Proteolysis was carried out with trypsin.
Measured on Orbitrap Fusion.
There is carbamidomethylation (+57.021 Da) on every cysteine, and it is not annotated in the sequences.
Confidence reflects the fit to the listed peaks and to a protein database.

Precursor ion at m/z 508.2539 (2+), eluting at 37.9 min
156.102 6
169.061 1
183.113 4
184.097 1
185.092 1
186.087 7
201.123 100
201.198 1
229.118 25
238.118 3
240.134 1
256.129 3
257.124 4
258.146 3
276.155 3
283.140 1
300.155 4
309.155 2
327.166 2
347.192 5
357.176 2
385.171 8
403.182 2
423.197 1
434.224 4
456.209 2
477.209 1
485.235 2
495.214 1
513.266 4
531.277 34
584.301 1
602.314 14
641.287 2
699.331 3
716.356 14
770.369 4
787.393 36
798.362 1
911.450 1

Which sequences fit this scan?
DIANAPSAEK
Probability correct: 0.99
Also possible: n/a

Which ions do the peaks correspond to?
int. PS at 185.092, int. AN at 186.087, a2 at 201.123, b2 at 229.118, int. APS-H2O at 238.118, int. APS at 256.129, int. ANA at 257.124, y2-H2O at 258.146, y2 at 276.155, int. NAP at 283.140, b3 at 300.155, int. APSA at 327.166, y3 at 347.192, int. PSAE at 385.171, y4 at 434.224, b5 at 485.235, y5-H2O at 513.266, y5 at 531.277, y6-H2O at 584.301, y6 at 602.314, y7-NH3 at 699.331, y7 at 716.356, y8-NH3 at 770.369, y8 at 787.393

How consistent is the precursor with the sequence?
Computed m/z 508.2564, giving -4.9 ppm error.

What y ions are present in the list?
y2, y3, y4, y5, y6, y7 and y8.

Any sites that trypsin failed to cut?
None.

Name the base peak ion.
You are looking at a2 at m/z 201.123, which corresponds to the first 2 residues (DI), charge 1+, minus CO.